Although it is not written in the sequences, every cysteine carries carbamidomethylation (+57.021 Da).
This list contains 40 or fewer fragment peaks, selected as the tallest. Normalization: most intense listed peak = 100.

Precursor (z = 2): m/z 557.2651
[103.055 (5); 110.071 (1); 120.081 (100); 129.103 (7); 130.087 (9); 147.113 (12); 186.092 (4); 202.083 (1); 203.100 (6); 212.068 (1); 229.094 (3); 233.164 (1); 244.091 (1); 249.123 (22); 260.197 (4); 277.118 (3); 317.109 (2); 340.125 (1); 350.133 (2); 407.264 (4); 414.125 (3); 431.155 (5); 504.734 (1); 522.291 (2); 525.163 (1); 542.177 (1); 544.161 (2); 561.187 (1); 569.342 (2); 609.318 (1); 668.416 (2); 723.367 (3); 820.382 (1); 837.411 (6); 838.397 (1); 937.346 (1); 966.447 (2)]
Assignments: y1 +K (147.113) | y2 +I (260.197) | y3 +F (407.264) | y4 +D (522.291) | y5 +S (609.318) | y6 +N (723.367) | y7 +N (837.411) | y8 +E (966.447) | b2 +FE (277.118) | y1-H2O (129.103) | y1-NH3 (130.087) | y7-NH3 (820.382) | a2 (249.123) | int(NS) (202.083) | int(NN) (229.094) | int(EN) (244.091) | int(NSD) (317.109) | int(SDF) (350.133) | int(NNSD) (431.155) | imm(F) (120.081)
Candidates:
  FENNSDFIK	99%
Elemental formula: C50H72N12O17
Precursor mass error: +1.6 ppm
Intensity explained: 84%
Source protein: Oligopeptide ABC transporter substrate-bindingprotein (TPE_2092, S6A4N0)
Protein positions: 275-283
Order taken from the database: none

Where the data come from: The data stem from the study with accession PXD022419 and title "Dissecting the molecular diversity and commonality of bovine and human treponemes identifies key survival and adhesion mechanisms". Experimental condition: organism: Treponema pedis; material: cell pellet. The peptides come from proteins digested with trypsin. The instrument used was Q Exactive.